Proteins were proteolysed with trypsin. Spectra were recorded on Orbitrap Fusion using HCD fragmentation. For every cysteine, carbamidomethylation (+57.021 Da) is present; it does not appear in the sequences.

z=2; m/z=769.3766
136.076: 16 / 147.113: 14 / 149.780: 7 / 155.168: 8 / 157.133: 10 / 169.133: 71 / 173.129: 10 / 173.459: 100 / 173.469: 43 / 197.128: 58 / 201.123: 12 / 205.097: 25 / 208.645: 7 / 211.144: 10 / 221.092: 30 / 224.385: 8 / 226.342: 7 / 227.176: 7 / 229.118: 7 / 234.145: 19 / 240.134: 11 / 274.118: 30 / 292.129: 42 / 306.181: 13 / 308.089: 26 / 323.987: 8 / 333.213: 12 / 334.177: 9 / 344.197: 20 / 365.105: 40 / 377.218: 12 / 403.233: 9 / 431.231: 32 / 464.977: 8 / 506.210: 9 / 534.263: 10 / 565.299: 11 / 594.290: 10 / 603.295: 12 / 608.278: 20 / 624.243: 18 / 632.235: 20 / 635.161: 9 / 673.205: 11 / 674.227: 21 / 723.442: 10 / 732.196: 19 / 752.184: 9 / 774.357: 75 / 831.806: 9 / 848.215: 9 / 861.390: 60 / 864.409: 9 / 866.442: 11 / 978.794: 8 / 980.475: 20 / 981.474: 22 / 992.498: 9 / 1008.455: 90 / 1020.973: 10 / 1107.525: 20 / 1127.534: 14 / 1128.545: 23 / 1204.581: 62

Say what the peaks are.
immonium Y 136.076
b2 221.092
a3 306.181
b3 334.177
int PVF 344.197
a4 403.233
b4 431.231
y11-NH3^2+ 594.290
y7 774.357
y8 861.390
b9 992.498
y9 1008.455
b10 1107.525
y11 1204.581

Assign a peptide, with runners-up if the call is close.
#1 YGLPVFSPMDAQGR 0.99

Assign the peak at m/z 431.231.
The peak at m/z 431.231 comes from b4, that is, the first 4 residues (YGLP), charge 1+.